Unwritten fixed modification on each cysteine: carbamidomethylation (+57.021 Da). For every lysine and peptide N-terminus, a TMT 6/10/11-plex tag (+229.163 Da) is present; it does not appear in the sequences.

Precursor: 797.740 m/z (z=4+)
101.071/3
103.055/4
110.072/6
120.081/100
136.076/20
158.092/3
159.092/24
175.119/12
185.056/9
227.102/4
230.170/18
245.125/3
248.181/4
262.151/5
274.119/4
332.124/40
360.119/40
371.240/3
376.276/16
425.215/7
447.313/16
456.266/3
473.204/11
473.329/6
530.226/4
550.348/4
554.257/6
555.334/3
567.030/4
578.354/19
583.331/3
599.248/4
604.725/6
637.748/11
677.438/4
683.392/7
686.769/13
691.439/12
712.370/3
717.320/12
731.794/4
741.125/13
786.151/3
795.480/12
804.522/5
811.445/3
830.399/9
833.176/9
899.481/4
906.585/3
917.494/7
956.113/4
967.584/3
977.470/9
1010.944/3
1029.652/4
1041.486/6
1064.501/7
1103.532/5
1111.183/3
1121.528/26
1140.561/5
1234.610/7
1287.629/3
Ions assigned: [(376.276, "y(1)+ +K"), (447.313, "y(2)+ +A"), (578.354, "y(3)+ +M"), (691.439, "y(4)+ +I"), (804.522, "y(5)+ +L"), (967.584, "y(6)+ +Y"), (550.348, "b(6)++"), (567.030, "b(9)+++ +LKE"), (906.585, "b(10)++ +L"), (604.725, "b(10)+++"), (956.113, "b(11)++ +V"), (637.748, "b(11)+++"), (1029.652, "b(12)++ +F"), (686.769, "b(12)+++"), (1111.183, "b(13)++ +Y"), (741.125, "b(13)+++"), (795.480, "b(14)+++ +Y"), (833.176, "b(15)+++ +L"), (101.071, "Imm-Q"), (120.081, "Imm-F"), (136.076, "Imm-Y"), (230.170, "whole tag")]
Leading candidate: GQVLKDLKELVFYYLIMAK
Chance of being right: 99%
Theoretical neutral mass: 3186.9266 Da; Organism: Bos taurus; Precursor neutral mass: 3186.931 Da; Stretches of unproven order: G1-D6, L7-E9

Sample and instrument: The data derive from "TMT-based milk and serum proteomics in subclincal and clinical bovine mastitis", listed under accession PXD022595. Species of origin: Bos taurus. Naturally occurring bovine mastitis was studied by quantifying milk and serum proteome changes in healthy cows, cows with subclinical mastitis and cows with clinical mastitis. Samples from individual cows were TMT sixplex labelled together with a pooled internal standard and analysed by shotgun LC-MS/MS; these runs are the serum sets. Sample conditions: material: serum. Digest: trypsin. Instrument: Q Exactive.